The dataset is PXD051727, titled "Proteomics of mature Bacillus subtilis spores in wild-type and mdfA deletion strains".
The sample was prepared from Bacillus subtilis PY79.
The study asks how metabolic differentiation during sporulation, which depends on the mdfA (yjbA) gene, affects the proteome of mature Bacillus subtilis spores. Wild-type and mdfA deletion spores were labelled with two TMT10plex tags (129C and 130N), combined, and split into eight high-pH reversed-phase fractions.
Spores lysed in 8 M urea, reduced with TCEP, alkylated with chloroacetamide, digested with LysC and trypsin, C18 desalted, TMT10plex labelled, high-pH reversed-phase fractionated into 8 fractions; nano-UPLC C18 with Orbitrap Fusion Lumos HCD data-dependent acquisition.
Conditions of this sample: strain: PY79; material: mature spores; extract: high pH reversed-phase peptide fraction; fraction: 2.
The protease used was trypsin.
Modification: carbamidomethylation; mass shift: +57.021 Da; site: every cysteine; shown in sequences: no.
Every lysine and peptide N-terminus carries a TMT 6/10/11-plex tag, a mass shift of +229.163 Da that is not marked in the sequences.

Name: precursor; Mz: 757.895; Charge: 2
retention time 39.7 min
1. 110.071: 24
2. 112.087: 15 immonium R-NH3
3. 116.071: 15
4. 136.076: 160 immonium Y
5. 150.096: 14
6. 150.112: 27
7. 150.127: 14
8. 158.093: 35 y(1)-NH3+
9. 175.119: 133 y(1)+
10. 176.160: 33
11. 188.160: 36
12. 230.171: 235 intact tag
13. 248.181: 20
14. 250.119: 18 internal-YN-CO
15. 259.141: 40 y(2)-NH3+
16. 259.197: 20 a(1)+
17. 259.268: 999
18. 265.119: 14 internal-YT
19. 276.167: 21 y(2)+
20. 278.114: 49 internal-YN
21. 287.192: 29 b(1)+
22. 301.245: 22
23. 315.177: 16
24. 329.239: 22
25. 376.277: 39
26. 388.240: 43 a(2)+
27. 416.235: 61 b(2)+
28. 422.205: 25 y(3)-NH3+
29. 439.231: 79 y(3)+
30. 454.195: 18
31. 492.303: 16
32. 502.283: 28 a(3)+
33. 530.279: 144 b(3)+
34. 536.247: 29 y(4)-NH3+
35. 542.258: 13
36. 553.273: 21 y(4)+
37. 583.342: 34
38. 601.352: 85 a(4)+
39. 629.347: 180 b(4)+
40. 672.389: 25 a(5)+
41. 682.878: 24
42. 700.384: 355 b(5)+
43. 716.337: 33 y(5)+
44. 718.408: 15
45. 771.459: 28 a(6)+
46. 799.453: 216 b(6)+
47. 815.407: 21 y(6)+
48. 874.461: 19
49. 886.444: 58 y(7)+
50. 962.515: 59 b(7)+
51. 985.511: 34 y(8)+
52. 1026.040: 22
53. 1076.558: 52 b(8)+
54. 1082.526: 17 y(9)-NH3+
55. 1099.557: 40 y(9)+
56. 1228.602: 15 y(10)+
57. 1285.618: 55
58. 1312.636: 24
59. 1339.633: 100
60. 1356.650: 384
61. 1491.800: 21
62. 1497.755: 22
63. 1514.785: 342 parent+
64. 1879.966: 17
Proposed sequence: GENVAVYNYTR (confidence 99%)
Formula: C64[13C]4H104N17[15N]O21
Calculated monoisotopic mass: 1513.7728 Da
Explained intensity: 57%
Bond coverage: 10 of 10
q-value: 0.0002
From protein: 6-phosphogluconate dehydrogenase, NAD(+)-dependent, decarboxylating (gntZ, P12013)
Organism: Bacillus subtilis
Measured neutral mass: 1513.775 Da
Order not fixed by the main ion series: none